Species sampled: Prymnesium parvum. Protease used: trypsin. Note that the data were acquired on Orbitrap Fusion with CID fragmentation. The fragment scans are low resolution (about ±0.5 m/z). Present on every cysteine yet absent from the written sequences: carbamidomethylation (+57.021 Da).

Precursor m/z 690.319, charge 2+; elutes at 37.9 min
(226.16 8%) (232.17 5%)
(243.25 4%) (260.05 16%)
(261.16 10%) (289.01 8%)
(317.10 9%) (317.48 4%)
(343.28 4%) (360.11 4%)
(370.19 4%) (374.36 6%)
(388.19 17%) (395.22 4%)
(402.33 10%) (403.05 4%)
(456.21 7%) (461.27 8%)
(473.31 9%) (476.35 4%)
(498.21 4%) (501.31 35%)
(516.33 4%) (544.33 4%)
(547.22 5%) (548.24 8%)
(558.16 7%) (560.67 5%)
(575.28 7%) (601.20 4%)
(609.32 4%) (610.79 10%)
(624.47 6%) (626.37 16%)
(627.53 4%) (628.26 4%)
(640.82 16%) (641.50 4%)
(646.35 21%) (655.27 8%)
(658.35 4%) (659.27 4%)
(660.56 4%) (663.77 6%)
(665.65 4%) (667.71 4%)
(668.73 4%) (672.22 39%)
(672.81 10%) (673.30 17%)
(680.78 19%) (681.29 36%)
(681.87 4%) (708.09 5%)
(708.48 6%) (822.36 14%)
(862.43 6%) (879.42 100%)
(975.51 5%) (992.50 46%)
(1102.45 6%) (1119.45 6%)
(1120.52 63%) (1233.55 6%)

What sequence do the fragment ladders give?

Neutral precursor mass: 1378.623 Da, from m/z 690.319 at charge 2+.

y ions in order from the C-terminus, measured from water plus a proton (19.018):
y2 261.16: +242.14 = a mass that would fit E + L/I, or K/Q + N
y3 374.36: +113.20 = L/I
y4 461.27: +86.91 = S
y5 548.24: +86.97 = S
y6 708.48: +160.24 = C(+57.02)
y7 822.36: +113.88 = N
y8 879.42: +57.06 = G
y9 992.50: +113.08 = L/I
y? 1120.52: +128.02 = a mass that would fit K/Q, or A + G
From the last y ion to the whole peptide (MH+): 259.11 = a mass that would fit C(+57.02) + V, or K/Q + M

We read the b series from the N-terminus, starting from a proton (1.007):
b2 260.05: +259.04 = a mass that would fit C(+57.02) + V, or K/Q + M
b3 317.10: +57.05 = G
b4 388.19: +71.09 = A
b5 501.31: +113.12 = L/I
b6 558.16: +56.85 = G
b7 672.22: +114.06 = N
b? 1119.45: +447.23 = an unread stretch
b? 1233.55: +114.10 = N
Mass difference, last b ion to MH+ minus H2O: 128.07 = K/Q

Sequence with mass gaps: [259.04 Da]GALGNCSSLN(K/Q). Read L as L or I.

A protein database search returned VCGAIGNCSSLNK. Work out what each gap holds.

- VC[+57.0215]: calculated 259.099, observed 259.04
Peptide mass: 1378.633 Da (calculated).

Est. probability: 99%
Fragment matches: 232.17: a2, 243.25: y2-H2O, 260.05: b2, 261.16: y2, 317.10: b3, 360.11: a4, 370.19: b4-H2O, 374.36: y3, 388.19: b4, 461.27: y4, 473.31: a5, 501.31: b5, 548.24: y5, 558.16: b6, 640.82: y12²⁺, 655.27: b7-NH3, 672.22: b7, 681.29: p-H2O²⁺, 708.48: y6, 822.36: y7, 862.43: y8-NH3, 879.42: y8, 975.51: y9-NH3, 992.50: y9, 1119.45: b11, 1120.52: y11, 1233.55: b12